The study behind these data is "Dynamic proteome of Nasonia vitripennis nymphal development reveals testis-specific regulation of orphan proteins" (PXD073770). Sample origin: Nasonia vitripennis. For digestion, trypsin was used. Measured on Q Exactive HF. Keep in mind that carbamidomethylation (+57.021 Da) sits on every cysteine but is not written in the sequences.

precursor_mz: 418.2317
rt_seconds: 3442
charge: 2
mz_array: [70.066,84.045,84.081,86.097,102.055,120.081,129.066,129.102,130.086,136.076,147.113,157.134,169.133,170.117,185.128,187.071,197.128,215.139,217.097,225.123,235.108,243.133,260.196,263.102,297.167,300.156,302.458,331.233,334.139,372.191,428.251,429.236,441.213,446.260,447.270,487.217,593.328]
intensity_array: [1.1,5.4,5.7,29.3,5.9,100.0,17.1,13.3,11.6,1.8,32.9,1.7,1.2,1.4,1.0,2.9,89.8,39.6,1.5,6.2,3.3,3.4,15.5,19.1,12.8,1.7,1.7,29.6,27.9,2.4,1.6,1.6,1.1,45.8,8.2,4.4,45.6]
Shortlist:
- EIFDALK [99%]
Calculated monoisotopic mass: 834.4487 Da
Cleavages seen: 5 of 6
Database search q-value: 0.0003
Neutral mass: 834.449 Da
Explained peaks: 147.11: y1, 260.20: y2, 331.23: y3, 446.26: y4, 593.33: y5, 297.17: y5++, 243.13: b2, 129.10: y1-H2O, 130.09: y1-NH3, 428.25: y4-H2O, 429.24: y4-NH3, 225.12: b2-H2O, 372.19: b3-H2O, 487.22: b4-H2O, 102.06: a1, 215.14: a2, 157.13: internal-AL-CO, 185.13: internal-AL, 187.07: internal-DA, 235.11: internal-FD-CO, 263.10: internal-FD, 300.16: internal-DAL, 334.14: internal-FDA, 84.05: imm. E-H2O, 84.08: imm. K-NH3, 86.10: imm. L/I, 120.08: imm. F